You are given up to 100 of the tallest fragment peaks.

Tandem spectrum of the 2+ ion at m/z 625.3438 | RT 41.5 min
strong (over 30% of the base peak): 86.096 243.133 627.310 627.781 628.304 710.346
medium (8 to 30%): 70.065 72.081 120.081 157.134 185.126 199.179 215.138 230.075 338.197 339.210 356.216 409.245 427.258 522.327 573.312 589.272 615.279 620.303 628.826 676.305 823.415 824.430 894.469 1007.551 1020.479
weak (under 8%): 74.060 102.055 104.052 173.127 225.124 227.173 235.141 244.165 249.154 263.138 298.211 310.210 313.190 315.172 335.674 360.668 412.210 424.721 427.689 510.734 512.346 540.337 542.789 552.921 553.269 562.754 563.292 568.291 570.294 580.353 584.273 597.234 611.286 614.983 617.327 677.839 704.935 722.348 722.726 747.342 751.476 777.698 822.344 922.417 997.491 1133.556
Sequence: ELLALGSDLYR
Probability: 90%
PTMs: none
Formula: C56H92N14O18
Share of listed intensity explained: 32%
Protein: Cytochrome c class I (MEALZ_0390, G4SXN5)
Taxon: Methylotuvimicrobium alcaliphilum
Measured neutral mass: 1248.673 Da
Ion assignments: L/I immonium 86.096, a1 102.055, a2 215.138, b2-H2O 225.124, b2 243.133, int LLA 298.211, b3 356.216, b4-H2O 409.245, b4 427.258, a5 512.346, b5-H2O 522.327, b5 540.337, y6 710.346, y8 894.469, y9 1007.551

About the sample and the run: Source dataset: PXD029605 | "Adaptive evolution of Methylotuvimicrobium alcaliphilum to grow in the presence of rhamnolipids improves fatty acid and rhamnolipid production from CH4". Species: Methylotuvimicrobium alcaliphilum 20Z. Experimental condition: material: cells; medium: Pi medium with methane. Cleavage enzyme: trypsin. Instrument used: 6550 iFunnel Q-TOF LC/MS.